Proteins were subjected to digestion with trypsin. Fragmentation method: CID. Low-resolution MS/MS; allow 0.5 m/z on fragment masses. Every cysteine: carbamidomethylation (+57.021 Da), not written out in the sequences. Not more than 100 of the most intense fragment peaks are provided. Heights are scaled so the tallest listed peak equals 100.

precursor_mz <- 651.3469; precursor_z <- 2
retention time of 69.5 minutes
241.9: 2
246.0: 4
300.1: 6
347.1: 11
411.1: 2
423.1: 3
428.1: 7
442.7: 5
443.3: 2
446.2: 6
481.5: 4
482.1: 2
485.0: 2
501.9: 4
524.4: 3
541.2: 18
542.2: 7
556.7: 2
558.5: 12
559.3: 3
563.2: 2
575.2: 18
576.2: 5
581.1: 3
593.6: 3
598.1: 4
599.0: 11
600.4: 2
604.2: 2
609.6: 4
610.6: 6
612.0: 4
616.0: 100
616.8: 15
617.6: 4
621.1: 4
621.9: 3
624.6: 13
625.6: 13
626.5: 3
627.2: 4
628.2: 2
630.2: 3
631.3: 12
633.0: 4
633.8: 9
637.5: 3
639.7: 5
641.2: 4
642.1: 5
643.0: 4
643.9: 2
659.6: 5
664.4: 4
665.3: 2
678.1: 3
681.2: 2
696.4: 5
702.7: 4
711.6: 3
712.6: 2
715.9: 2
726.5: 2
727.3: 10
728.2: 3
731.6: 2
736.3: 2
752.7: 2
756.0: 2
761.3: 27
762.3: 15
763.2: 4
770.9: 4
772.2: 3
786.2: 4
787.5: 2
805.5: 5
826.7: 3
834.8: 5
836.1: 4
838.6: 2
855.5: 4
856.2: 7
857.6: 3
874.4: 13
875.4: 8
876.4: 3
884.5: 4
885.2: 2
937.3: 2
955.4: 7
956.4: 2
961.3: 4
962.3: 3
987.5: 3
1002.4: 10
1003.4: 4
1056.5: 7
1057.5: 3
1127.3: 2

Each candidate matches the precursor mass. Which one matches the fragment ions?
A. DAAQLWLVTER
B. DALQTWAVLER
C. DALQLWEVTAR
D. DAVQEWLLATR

DALQLWEVTAR, listed as C.

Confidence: 99%
Identified fragments: 246.0 y(2), 347.1 y(3), 446.2 y(4), 575.2 y(5), 761.3 y(6), 874.4 y(7), 1002.4 y(8), 558.5 y(9)^2, 300.1 b(3), 428.1 b(4), 541.2 b(5), 727.3 b(6), 955.4 b(8), 1056.5 b(9), 411.1 b(4)-NH3, 937.3 b(8)-H2O, 542.2 b(5)+i, 576.2 y(5)+i, 728.2 b(6)+i, 762.3 y(6)+i, 875.4 y(7)+i, 956.4 b(8)+i, 1003.4 y(8)+i, 1057.5 b(9)+i